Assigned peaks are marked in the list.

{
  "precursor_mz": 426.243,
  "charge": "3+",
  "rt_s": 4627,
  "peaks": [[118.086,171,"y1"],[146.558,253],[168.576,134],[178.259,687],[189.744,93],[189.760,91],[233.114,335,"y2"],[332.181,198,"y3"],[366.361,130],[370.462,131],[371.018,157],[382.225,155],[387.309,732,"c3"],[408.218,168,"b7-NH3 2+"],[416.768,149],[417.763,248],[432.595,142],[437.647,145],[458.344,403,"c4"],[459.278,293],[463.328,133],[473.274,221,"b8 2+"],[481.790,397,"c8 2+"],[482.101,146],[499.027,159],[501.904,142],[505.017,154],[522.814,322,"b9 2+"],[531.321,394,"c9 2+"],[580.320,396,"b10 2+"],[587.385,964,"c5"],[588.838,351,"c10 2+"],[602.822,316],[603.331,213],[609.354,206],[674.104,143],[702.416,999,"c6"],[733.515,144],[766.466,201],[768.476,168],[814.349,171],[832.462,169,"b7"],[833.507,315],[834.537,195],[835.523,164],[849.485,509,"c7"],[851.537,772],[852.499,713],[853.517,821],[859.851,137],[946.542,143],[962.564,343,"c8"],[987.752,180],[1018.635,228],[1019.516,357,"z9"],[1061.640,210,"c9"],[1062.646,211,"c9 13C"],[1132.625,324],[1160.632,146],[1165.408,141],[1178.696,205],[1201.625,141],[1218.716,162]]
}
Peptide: KLKAEDFIVDV
Match probability: 0.99
Lower-ranked matches: n/a
Modified residues: none
Elemental formula: C59H97N13O18
Monoisotopic mass: 1275.7075 Da
Intensity explained: 44%
Cleavages seen: 9 of 10
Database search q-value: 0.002
Source protein: Deoxynucleoside triphosphate triphosphohydrolase SAMHD1 (SAMHD1, Q9Y3Z3)
Protein positions: 492-502
Measured neutral mass: 1275.707 Da
Order taken from the database: K1-L2

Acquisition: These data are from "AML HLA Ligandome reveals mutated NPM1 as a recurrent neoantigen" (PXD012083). The sample is from Homo sapiens. Conditions of this sample: clinical group: acute myeloid leukemia; extract: HLA-bound peptides (immunoprecipitation). Peptides analyzed as is, no protease digest. These are EThcD spectra.